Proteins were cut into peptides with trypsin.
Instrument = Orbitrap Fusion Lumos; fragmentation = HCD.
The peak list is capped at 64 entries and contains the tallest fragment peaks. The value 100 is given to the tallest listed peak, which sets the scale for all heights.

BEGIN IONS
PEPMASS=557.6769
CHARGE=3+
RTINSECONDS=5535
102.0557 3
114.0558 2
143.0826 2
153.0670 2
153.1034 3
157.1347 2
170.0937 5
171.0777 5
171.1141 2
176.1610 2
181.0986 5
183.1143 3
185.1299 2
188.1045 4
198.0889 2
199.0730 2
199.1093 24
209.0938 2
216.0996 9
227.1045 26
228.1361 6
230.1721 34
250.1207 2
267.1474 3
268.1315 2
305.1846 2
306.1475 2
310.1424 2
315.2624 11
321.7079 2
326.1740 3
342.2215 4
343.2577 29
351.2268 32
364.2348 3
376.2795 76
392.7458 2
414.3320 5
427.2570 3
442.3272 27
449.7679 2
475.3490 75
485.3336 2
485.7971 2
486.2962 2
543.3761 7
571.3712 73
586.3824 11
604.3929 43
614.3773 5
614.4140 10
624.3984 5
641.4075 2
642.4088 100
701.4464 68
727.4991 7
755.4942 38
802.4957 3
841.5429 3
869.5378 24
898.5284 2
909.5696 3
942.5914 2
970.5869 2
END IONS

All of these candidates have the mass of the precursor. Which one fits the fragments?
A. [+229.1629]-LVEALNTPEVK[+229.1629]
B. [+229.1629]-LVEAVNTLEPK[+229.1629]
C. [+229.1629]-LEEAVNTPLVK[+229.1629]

A fits best. Matching the b and y ions to the spectrum gives 13 for A, 5 for B and 3 for C.

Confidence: almost certain
Fragment matches: imm(E) (102.0557), int(AL-28) (157.1347), int(TP-28) (171.1141), int(TP-18) (181.0986), int(AL) (185.1299), int(NT-28) (188.1045), int(NT-18) (198.0889), int(TP) (199.1093), int(PE-18) (209.0938), int(NT) (216.0996), int(PE) (227.1045), int(LN) (228.1361), cleaved tag (230.1721), a1 (315.2624), int(PEV) (326.1740), y4-18(2+) (342.2215), b1 (343.2577), y4(2+) (351.2268), y1 (376.2795), y5-18(2+) (392.7458), a2 (414.3320), b2 (442.3272), y6-18(2+) (449.7679), y2 (475.3490), a3 (543.3761), b3 (571.3712), y3-18 (586.3824), y3 (604.3929), a4 (614.4140), b4-18 (624.3984), b4 (642.4088), y4 (701.4464), a5 (727.4991), b5 (755.4942), y5 (802.4957), a6 (841.5429), b6 (869.5378), y6-18 (898.5284), a7 (942.5914), b7 (970.5869)